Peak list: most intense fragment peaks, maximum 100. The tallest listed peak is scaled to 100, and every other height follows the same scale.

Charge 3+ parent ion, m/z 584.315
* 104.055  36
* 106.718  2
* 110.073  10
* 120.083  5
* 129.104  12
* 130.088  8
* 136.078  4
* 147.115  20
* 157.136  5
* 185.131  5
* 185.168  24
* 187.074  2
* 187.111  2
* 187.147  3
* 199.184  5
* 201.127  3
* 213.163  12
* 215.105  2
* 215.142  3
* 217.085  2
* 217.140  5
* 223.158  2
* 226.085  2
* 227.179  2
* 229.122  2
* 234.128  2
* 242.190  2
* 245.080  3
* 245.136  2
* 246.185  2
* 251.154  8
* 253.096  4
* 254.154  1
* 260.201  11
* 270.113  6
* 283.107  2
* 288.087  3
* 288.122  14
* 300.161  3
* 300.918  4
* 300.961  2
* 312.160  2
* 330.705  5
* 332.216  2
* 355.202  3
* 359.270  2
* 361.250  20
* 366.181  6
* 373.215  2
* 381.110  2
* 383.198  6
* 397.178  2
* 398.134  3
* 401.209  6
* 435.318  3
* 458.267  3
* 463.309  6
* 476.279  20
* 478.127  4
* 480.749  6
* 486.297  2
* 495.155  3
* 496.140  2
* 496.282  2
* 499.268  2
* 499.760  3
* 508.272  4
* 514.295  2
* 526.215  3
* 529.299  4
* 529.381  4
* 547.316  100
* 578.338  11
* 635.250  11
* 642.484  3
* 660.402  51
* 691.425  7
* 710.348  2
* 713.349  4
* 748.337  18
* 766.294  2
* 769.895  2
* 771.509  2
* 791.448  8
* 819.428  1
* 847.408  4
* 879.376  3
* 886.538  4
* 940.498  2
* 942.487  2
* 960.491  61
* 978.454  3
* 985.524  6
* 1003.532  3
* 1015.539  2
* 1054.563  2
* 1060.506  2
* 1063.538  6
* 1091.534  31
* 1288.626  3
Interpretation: LVLHDIN(-nh3)GDMLADTLK, 0.70 / something else, 0.30
Observed mass: 1749.923 Da
What each peak is: 104.055 (Imm-M) | 110.073 (Imm-H) | 129.104 (y1-H2O) | 130.088 (y1-NH3) | 147.115 (y1) | 157.136 (int(LA-CO)) | 185.131 (int(LA)) | 185.168 (a2) | 187.074 (int(AD)) | 187.147 (int(TL-CO)) | 201.127 (int(DI-CO)) | 213.163 (b2) | 215.142 (int(TL)) | 217.085 (int(DT)) | 217.140 (int(ML-CO)) | 223.158 (int(LH-CO)) | 229.122 (int(DI)) | 242.190 (y2-H2O) | 245.136 (int(ML)) | 251.154 (int(LH)) | 253.096 (int(HD)) | 260.201 (y2) | 270.113 (int(ADT-H2O)) | 288.122 (int(ADT)) | 300.161 (int(LAD)) | 330.705 (y6++) | 361.250 (y3) | 366.181 (int(LHD)) | 401.209 (int(LADT)) | 458.267 (y4-H2O) | 463.309 (b4) | 476.279 (y4) | 480.749 (b9++) | 547.316 (y5) | 578.338 (b5) | 660.402 (y6) | 691.425 (b6) | 713.349 (y13++) | 769.895 (y14++) | 791.448 (y7) | 819.428 (y15++) | 942.487 (b9-H2O) | 960.491 (b9) | 1060.506 (y10) | 1063.538 (a10) | 1091.534 (b10) | 1288.626 (y12)

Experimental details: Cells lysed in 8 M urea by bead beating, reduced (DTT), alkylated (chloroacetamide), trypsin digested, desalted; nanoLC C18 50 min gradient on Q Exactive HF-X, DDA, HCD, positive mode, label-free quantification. Recorded for this sample: material: bacterial cells; medium: meat simulation medium; time: exponential growth phase. The protein sample was treated with trypsin for digestion. Mass spectrometer Q Exactive HF-X, fragmentation HCD.